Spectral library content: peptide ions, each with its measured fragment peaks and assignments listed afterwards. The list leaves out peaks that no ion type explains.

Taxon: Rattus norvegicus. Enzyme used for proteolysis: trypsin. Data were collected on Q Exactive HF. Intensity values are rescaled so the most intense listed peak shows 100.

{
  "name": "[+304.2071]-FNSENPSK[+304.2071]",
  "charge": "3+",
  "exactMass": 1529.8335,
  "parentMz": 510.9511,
  "peakList": [[120.081,14,"imm. F"],[305.215,36,"whole tag"],[451.320,65,"y1+"],[452.283,39,"b1+"],[538.353,80,"y2+"],[566.327,47,"b2+"],[625.363,19,"a3+"],[635.348,26,"b3-H2O+"],[635.405,100,"y3+"],[653.358,47,"b3+"],[754.406,19,"a4+"],[782.401,43,"b4+"],[896.443,23,"b5+"]]
}
Assignment confidence: 99%